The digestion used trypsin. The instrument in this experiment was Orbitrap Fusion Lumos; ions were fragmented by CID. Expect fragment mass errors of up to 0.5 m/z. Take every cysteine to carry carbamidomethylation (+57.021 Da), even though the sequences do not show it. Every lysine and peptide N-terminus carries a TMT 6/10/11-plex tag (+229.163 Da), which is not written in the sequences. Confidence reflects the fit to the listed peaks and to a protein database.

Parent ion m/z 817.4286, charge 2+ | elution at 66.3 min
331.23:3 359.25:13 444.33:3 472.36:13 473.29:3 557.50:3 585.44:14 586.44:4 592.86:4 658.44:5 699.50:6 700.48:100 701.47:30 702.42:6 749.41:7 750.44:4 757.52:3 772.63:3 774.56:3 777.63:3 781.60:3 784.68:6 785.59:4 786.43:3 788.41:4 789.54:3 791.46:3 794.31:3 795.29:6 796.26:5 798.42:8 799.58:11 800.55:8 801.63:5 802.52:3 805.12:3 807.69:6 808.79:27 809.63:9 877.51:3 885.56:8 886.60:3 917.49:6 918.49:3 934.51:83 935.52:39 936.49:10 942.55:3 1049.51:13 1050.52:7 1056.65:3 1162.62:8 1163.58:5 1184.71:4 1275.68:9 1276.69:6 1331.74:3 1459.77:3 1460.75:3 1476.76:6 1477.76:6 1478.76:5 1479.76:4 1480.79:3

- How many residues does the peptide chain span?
  A total of 12 residues.

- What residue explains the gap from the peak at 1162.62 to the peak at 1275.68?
  The difference is 113.06, which corresponds to leucine or isoleucine (L/I), residue mass 113.08.

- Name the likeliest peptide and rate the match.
  ELLDGQGNQFQR, secure

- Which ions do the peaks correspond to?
  * 749.41 = y6
* 877.51 = y7
* 934.51 = y8
* 1049.51 = y9
* 1162.62 = y10
* 1275.68 = y11
* 359.25 = b1
* 472.36 = b2
* 585.44 = b3
* 700.48 = b4
* 757.52 = b5
* 885.56 = b6
* 942.55 = b7
* 1056.65 = b8
* 1184.71 = b9
* 1331.74 = b10
* 1459.77 = b11
* 917.49 = y8-NH3
* 331.23 = a1
* 444.33 = a2
* 557.50 = a3
* 808.79 = precursor-H2O(2+)
* 473.29 = b2 13C
* 586.44 = b3 13C
* 701.47 = b4 13C
* 750.44 = y6 13C
* 886.60 = b6 13C
* 918.49 = y8-NH3 13C
* 935.52 = y8 13C
* 1050.52 = y9 13C
* 1163.58 = y10 13C
* 1276.69 = y11 13C
* 1460.75 = b11 13C